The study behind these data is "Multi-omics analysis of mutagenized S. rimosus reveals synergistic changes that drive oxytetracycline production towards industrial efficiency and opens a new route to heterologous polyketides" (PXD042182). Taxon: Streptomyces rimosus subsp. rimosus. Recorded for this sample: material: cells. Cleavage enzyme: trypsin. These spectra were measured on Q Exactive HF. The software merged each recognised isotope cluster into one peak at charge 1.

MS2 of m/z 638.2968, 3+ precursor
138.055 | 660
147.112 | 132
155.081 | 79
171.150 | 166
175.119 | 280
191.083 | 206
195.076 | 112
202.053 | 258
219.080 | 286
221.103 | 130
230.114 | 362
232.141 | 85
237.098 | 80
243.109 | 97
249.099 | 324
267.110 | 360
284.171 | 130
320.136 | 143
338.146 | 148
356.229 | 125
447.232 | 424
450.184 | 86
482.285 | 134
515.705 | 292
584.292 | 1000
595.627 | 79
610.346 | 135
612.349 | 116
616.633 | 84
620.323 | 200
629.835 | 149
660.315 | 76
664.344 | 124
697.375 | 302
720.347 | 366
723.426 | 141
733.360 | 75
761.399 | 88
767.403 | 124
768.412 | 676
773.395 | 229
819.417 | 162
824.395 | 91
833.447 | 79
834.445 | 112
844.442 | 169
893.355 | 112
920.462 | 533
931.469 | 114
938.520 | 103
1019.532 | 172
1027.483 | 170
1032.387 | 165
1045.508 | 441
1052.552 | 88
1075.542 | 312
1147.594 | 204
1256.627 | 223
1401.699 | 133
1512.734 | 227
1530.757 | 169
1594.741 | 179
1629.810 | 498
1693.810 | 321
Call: EHAMGSTM(+15.99)NGIALHGNTR (0.65); alternatively EHAM(+15.99)GSTMNGIALHGNTR (0.35)
Localization is not certain.
Protein: Transketolase (tkt, A0ABY3Z9W4)
Position in protein: 435-452
Taxon: Streptomyces rimosus
Peak identities (best match): y1+ = 175.119, b2-H2O+ = 249.099, b2+ = 267.110, b3-H2O+ = 320.136, b3+ = 338.146, y4+ = 447.232, y5+ = 584.292, y6+ = 697.375, y7+ = 768.412, y9+ = 938.520, b10+ = 1032.387, y10+ = 1052.552